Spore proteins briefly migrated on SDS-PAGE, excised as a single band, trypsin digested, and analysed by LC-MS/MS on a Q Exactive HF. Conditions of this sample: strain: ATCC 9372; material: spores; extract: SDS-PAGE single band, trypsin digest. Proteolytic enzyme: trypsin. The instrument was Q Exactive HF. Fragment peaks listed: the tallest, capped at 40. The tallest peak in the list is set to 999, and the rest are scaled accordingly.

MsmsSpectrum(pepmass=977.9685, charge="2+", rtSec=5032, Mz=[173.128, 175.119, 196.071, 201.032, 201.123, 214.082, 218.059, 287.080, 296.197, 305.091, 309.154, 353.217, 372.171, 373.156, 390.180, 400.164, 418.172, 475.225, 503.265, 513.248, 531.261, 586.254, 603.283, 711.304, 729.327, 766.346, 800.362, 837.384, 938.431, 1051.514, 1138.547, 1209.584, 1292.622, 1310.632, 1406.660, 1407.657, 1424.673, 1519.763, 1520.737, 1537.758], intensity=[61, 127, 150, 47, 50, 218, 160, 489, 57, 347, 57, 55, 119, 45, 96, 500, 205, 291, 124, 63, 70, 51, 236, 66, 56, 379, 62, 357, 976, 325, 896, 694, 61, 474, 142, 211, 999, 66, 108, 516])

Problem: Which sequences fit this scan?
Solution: GC[Carbamidomethyl]SIINTASITAYQGNER
Assignment confidence: 0.99

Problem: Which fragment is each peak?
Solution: 1424.673 y13 | 938.431 y8 | 1138.547 y10 | 1209.584 y11 | 400.164 b4-H2O | 287.080 b3-H2O | 1310.632 y12 | 766.346 y6 | 837.384 y7 | 305.091 b3 | 1051.514 y9 | 475.225 y4 | 603.283 y5 | 1407.657 y13-NH3 | 418.172 b4 | 218.059 b2 | 1406.660 y13-H2O | 175.119 y1 | 503.265 a5 | 1520.737 y14-NH3 | 390.180 a4 | 531.261 b5 | 513.248 b5-H2O | 800.362 b8-NH3 | 173.128 int SI-CO | 1292.622 y12-H2O | 729.327 b7-NH3 | 586.254 y5-NH3 | 201.123 int SI